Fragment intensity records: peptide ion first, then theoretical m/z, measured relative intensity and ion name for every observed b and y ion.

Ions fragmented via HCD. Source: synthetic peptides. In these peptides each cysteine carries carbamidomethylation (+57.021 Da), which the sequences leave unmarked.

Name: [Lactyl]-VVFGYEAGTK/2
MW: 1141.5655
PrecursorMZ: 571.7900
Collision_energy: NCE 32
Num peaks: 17
147.113 56 y1
172.097 16 b1
248.160 22 y2
253.134 2 y5++
271.165 68 b2
305.182 8 y3
376.219 40 y4
418.234 10 b3
436.711 11 y8++
475.255 3 b4
486.245 3 y9++
505.262 13 y5
668.325 22 y6
725.346 88 y7
872.415 100 y8
971.483 15 y9
996.467 2 b9

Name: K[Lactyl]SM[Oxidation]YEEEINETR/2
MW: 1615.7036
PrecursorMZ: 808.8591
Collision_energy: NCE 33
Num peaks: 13
175.119 34 y1
276.167 45 y2
288.155 41 b2
405.209 13 y3
435.191 43 b3
519.252 48 y4
632.336 32 y5
761.379 46 y6
890.421 78 y7
1019.464 78 y8
1182.527 100 y9
1329.563 21 y10
1416.595 17 y11

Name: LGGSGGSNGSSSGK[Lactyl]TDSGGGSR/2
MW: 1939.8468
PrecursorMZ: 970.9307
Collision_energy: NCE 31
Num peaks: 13
175.119 100 y1
228.134 12 b3
262.151 8 y2
433.215 33 y5
520.247 32 y6
635.274 19 y7
736.322 24 y8
936.438 88 y9
993.460 44 y10
1080.492 26 y11
1167.524 36 y12
1254.556 45 y13
1311.577 44 y14

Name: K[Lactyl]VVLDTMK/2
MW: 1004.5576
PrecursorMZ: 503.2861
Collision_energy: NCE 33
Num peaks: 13
147.113 35 y1
278.153 15 y2
300.192 26 b2
304.160 1 y5++
379.201 27 y3
399.260 14 b3
430.233 2 b7++
494.228 23 y4
607.312 33 y5
627.371 3 b5
706.380 100 y6
728.419 2 b6
805.449 29 y7

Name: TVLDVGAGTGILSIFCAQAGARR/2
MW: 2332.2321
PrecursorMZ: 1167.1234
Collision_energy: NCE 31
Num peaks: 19
175.119 89 y1
201.123 1 b2
314.207 5 b3
429.234 27 b4
585.324 12 b6
656.361 10 b7
713.383 5 b8
760.412 4 y14++
814.430 11 b9
839.446 18 y16++
871.452 17 b10
889.442 6 y8
984.536 74 b11
1010.523 5 y20++
1149.595 20 y10
1236.627 3 y11
1604.835 1 b16
1675.872 1 b17
1677.885 100 y16

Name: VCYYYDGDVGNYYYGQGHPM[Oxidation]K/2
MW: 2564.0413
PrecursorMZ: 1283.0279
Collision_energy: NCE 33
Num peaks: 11
147.113 12 y1
294.148 24 y2
391.201 100 y3
585.281 31 y5
770.361 32 y7
933.425 38 y8
1096.488 34 y9
1259.551 30 y10
1430.616 63 y12
1529.684 14 y13
1701.733 18 y15

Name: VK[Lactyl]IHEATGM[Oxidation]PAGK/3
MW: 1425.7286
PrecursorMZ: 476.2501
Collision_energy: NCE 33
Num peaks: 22
147.113 21 y1
204.134 51 y2
275.171 16 y3
275.671 27 b4++
300.192 40 b2
340.192 33 b5++
372.224 100 y4
375.711 11 b6++
413.276 11 b3
454.745 12 b8++
507.737 43 y10++
519.260 6 y5
528.263 7 b9++
550.335 34 b4
564.279 7 y11++
576.281 29 y6
664.337 31 y12++
677.329 24 y7
748.366 19 y8
877.408 21 y9
908.484 11 b8
1055.519 6 b9

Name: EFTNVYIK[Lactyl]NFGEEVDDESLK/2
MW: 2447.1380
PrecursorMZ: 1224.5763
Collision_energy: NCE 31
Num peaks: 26
147.113 17 y1
260.197 7 y2
277.118 64 b2
378.166 18 b3
476.271 20 y4
492.209 36 b4
591.277 100 b5
691.310 13 y12++
706.325 30 y6
754.341 54 b6
805.394 33 y7
867.425 21 b7
934.436 9 y8
1035.997 9 y17++
1051.465 4 b17++
1063.479 18 y9
1067.541 7 b8
1120.500 79 y10
1267.569 40 y11
1328.652 6 b10
1381.612 90 y12
1581.728 61 y13
1694.812 11 y14
1857.854 14 b15
1857.875 14 y15
1956.944 6 y16

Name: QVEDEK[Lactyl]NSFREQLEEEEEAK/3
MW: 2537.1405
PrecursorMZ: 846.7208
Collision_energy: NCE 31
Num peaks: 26
147.113 39 y1
218.150 70 y2
228.134 41 b2
347.193 19 y3
357.177 1 b3
472.204 10 b4
476.235 19 y4
605.278 18 y5
617.278 2 y10++
695.328 34 y11++
717.828 3 b11++
734.320 22 y6
812.378 33 y13++
838.400 40 b13++
863.363 22 y7
869.400 78 y14++
915.405 2 b7
969.458 59 y15++
976.447 26 y8
1033.979 27 y16++
1091.493 30 y17++
1156.014 100 y18++
1196.525 10 b19++
1205.548 11 y19++
1233.548 4 y10
1389.649 4 y11

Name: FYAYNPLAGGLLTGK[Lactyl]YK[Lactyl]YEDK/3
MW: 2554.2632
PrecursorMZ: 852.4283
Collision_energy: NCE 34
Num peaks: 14
147.113 54 y1
262.140 58 y2
311.139 55 b2
382.176 40 b3
391.182 29 y3
554.246 76 y4
659.282 26 b5
754.362 75 y5
917.425 81 y6
1054.499 22 b10
1167.583 14 b11
1174.563 100 y8
1275.610 86 y9
1388.694 34 y10

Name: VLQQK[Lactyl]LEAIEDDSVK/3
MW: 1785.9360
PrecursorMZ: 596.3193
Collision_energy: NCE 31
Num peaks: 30
147.113 19 y1
213.160 15 b2
333.213 18 y3
335.200 20 b5++
341.218 13 b3
391.742 3 b6++
403.201 9 y7++
438.719 1 y8++
448.240 18 y4
456.263 9 b7++
469.277 14 b4
491.782 1 b8++
548.324 1 b9++
563.267 26 y5
612.845 1 b10++
669.393 53 b5
692.310 100 y6
727.872 1 b12++
771.388 1 b13++
782.477 16 b6
787.899 1 y13++
805.394 54 y7
876.431 48 y8
911.520 11 b7
982.557 8 b8
1005.474 25 y9
1095.641 1 b9
1118.558 5 y10
1318.674 1 y11
1339.710 1 b11